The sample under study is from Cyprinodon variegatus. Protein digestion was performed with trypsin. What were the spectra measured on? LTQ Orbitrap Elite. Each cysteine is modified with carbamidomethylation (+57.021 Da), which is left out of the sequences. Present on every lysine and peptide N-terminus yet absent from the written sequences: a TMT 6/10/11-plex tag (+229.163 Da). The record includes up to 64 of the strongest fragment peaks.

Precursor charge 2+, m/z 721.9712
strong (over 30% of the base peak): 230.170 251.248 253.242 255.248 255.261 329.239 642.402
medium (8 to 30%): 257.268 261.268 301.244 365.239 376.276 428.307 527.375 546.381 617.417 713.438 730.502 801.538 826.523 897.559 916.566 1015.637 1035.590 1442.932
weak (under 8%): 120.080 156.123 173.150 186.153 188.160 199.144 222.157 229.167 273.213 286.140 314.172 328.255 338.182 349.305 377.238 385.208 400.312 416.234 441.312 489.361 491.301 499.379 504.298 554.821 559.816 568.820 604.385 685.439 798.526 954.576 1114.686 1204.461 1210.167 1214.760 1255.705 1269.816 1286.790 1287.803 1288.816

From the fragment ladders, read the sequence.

The precursor appears at m/z 721.9712 with charge 2+; its neutral mass is 1441.928 Da.

Start at 19.018 (water plus a proton) and follow the y series from the C-terminus:
y1 376.276: +357.258 = K(+229.16)
y2 489.361: +113.085 = L/I
y3 546.381: +57.020 = G
y4 617.417: +71.036 = A
y5 730.502: +113.085 = L/I
y6 801.538: +71.036 = A
y7 916.566: +115.028 = D
y8 1015.637: +99.071 = V
Step from the final y ion to the whole peptide (MH+): 427.30 = maybe V + V, after taking off the terminal +229.16

Starting from a proton (1.007), the b series reads from the N-terminus:
b1 329.239: +328.232 = V with the terminal +229.16
b2 428.307: +99.068 = V
b3 527.375: +99.068 = V
b4 642.402: +115.027 = D
b5 713.438: +71.036 = A
b6 826.523: +113.085 = L/I
b7 897.559: +71.036 = A
b8 954.576: +57.017 = G
Gap from the last b ion to MH+ - H2O: 470.35 = a mass that would fit K(+229.16) + L/I

Match = VVVDALAGLK, mass (calc.) = 1441.927 Da. The masses do not tell L from I, so that choice is not read from the ladders.

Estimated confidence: 0.99
Peak labels: intact tag = 230.170, internal VDA = 286.140, a1 = 301.244, internal VVD = 314.172, b1 = 329.239, y1 = 376.276, internal VVDA = 385.208, a2 = 400.312, b2 = 428.307, y2 = 489.361, a3 = 499.379, b3 = 527.375, y3 = 546.381, y4 = 617.417, b4 = 642.402, a5 = 685.439, b5 = 713.438, y5 = 730.502, a6 = 798.526, y6 = 801.538, b6 = 826.523, b7 = 897.559, y7 = 916.566, b8 = 954.576, y8 = 1015.637, precursor = 1442.932